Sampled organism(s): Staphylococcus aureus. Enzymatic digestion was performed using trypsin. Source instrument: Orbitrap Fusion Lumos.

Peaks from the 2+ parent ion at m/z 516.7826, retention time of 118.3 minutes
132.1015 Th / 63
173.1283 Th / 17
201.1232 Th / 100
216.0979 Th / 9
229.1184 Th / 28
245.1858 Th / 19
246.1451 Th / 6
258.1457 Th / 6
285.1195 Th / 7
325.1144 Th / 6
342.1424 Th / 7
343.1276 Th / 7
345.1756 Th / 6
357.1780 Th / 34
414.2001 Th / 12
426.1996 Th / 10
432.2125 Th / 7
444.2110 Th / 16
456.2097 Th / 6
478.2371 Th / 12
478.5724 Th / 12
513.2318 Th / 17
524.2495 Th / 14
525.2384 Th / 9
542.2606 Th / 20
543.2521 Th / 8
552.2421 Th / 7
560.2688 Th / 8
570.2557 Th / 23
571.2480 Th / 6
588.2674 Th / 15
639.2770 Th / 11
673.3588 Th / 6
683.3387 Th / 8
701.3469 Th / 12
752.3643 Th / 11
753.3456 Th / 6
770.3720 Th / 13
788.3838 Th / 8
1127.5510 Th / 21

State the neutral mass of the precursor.
1031.551 Da, found by subtracting 1.00728 from the m/z and multiplying the difference by 2.

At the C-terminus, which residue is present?
Leucine or isoleucine, L/I.

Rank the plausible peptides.
  DIQSSGLSIL, 0.99

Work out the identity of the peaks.
y1 at 132.1015, y2 at 245.1858, b2 at 229.1184, b3 at 357.1780, b4 at 444.2110, b6 at 588.2674, b7 at 701.3469, b8 at 788.3838, b4-H2O at 426.1996, b5-H2O at 513.2318, b6-H2O at 570.2557, b7-H2O at 683.3387, b8-H2O at 770.3720, a2 at 201.1232, a6 at 560.2688, internal QS at 216.0979, internal SGL at 258.1457, internal SSGL at 345.1756

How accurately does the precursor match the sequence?
That is an error of +0.7 ppm, since the calculated m/z is 516.7822.

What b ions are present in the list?
b2, b3, b4, b6, b7 and b8.